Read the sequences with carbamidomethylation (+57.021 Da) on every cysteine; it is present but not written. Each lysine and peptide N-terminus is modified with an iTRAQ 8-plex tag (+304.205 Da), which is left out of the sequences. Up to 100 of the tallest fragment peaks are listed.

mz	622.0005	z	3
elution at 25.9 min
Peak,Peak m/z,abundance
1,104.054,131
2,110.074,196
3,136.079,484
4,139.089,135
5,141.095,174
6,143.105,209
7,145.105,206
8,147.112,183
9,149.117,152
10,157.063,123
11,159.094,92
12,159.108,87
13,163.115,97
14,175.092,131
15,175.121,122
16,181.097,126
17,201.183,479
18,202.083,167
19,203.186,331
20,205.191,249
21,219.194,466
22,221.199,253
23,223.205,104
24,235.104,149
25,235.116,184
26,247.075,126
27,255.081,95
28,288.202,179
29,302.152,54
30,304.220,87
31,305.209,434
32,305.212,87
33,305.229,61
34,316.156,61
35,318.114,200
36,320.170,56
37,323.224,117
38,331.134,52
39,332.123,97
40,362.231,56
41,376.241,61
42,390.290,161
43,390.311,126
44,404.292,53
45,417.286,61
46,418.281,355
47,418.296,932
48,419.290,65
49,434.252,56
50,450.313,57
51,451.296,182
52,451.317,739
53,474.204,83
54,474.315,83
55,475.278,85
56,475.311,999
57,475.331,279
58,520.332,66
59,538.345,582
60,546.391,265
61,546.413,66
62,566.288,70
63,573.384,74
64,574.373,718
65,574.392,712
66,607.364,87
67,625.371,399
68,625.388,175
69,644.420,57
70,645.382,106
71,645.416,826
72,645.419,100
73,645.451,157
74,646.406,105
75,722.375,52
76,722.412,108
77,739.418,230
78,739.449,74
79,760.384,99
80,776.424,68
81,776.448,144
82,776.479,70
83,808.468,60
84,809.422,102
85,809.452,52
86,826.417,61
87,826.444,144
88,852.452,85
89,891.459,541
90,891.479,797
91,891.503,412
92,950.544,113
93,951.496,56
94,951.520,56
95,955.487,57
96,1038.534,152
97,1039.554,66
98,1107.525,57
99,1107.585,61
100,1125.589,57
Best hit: IGVAMDFSNSSK (0.99)
Molecular formula: C67[13C]14H134N20[15N]2O25S
Monoisotopic mass: 1863.0022 Da
Error: -12.1 ppm
Bonds covered: 11 of 11
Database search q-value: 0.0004
Protein: UspA domain-containing protein (Ahy_A02g006994, A0A445AJS0)
Species: Arachis hypogaea
Interpreted peaks: 475.311 [b2], 418.296 [b1], 451.317 [y1], 574.392 [b3], 538.345 [y2], 891.503 [b6], 546.391 [a3], 739.418 [y4], 318.114 [int. AMD], 625.388 [y3], 826.444 [y5], 104.054 [M immonium], 722.412 [y4-17], 809.422 [y5-17], 645.419 [b4], 305.212 [cleaved tag], 607.364 [y3-18], 776.479 [b5], 520.332 [y2-18], 1107.585 [b8-18], 1125.589 [b8], 302.152 [int. VAM]

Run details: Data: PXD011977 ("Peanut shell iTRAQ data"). The material is from Arachis hypogaea. Sample conditions: run type: fraction series; material: shell; extract: high-pH reversed-phase peptide fraction; itraq channels: mixed treatment conditions. Cleaved with trypsin. The instrument in this experiment was TripleTOF 5600.